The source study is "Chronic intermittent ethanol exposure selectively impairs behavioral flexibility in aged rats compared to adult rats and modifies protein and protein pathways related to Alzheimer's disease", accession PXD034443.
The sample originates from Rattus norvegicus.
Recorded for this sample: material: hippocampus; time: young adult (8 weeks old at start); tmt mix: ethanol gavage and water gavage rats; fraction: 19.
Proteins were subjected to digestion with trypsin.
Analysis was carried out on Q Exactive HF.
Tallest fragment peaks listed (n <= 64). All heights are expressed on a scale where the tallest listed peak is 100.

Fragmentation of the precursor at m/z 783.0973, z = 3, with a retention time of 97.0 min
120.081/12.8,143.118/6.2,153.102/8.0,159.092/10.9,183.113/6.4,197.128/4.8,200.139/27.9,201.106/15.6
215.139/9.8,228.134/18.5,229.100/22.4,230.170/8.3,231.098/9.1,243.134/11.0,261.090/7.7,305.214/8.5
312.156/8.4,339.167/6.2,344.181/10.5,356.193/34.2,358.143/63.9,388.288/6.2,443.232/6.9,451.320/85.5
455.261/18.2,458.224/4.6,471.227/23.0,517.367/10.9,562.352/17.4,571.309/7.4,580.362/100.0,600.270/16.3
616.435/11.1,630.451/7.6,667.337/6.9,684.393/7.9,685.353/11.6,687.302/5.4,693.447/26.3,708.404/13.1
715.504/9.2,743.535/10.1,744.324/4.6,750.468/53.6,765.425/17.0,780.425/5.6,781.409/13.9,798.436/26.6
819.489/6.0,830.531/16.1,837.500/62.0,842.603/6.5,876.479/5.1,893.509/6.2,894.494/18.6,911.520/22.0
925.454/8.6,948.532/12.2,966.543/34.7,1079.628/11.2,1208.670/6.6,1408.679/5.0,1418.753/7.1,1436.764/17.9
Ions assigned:
* 451.32 = y1 +K[TMTpro]
* 580.36 = y2 +E
* 693.45 = y3 +L
* 750.47 = y4 +G
* 837.50 = y5 +S
* 966.54 = y6 +E
* 1079.63 = y7 +I
* 1208.67 = y8 +E
* 1436.76 = y10 +PM
* 228.13 = b2 +NL
* 356.19 = b3 +Q
* 455.26 = b4 +V
* 685.35 = b6 +TE
* 798.44 = b7 +L
* 911.52 = b8 +L
* 562.35 = y2-H2O
* 819.49 = y5-H2O
* 948.53 = y6-H2O
* 1418.75 = y10-H2O
* 339.17 = b3-NH3
* 667.34 = b6-H2O
* 780.43 = b7-H2O
* 781.41 = b7-NH3
* 893.51 = b8-H2O
* 894.49 = b8-NH3
* 200.14 = a2
* 201.11 = int(PM-CO)
* 215.14 = int(EL-CO)
* 229.10 = int(PM)
* 231.10 = int(TE)
* 243.13 = int(EL)
* 261.09 = int(ME)
* 344.18 = int(TEL)
* 358.14 = int(PME)
* 458.22 = int(QVTE)
* 471.23 = int(LPME)
* 600.27 = int(PMEIE)
* 687.30 = int(PMEIES)
* 305.21 = tag ion
Matches:
* NLQVTELLPMEIESGLEK[TMTpro] [confident, 99%]
Theoretical neutral mass: 2346.2677 Da
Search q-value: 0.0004
From protein: Complex I assembly factor TIMMDC1, mitochondrial (Timmdc1, Q6AY94)
Taxon: Rattus norvegicus
Precursor neutral mass: 2346.270 Da